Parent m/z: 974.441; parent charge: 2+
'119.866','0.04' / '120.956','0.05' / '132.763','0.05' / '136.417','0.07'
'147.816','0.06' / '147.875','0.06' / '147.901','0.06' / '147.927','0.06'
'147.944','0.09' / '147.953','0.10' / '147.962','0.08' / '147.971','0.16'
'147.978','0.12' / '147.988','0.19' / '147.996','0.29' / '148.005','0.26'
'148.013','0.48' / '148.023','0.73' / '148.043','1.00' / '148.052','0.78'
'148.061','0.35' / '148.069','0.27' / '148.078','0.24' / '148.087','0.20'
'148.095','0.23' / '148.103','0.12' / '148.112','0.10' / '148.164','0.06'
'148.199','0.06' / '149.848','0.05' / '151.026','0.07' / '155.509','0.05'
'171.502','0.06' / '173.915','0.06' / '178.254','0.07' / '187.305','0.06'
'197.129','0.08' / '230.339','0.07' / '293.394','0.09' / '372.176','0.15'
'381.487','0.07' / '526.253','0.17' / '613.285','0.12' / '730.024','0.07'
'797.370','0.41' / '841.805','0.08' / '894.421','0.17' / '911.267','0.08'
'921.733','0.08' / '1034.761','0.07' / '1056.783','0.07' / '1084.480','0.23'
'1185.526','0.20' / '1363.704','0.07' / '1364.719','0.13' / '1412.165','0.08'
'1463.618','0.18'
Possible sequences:
  EIEIDYTGTEPSSPC(cam)NK(+8) | probable
Mods: carbamidomethylation on C15 and a heavy SILAC label on K17
Elemental formula: C75[13C]6H126N18[15N]2O33S
Intensity explained: 15%
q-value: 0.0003
Taxon: Homo sapiens
Measured neutral mass: 1946.867 Da
Order taken from the database: E1-E3, D5-Y6, G8-E10, P11-S12, P14-K17
Marked peaks: b3 at 372.18, y4 at 526.25, y5 at 613.29, y7 at 797.37, y10 at 1084.48, y11 at 1185.53, y13 at 1463.62

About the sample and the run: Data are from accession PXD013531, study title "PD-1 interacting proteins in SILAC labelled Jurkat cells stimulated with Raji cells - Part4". Biological source: Homo sapiens. Recorded for this sample: strain: Jurkat T cells with heavy-labelled Raji B cells; material: PD-1-OST affinity-purified complexes from cell lysate; extract: Strep-Tactin affinity purification. The peptides result from digestion with trypsin. Spectrometer: Orbitrap Fusion Lumos. These are deconvoluted peaks, so an ion of higher charge, the precursor included, can appear at its 1+ m/z.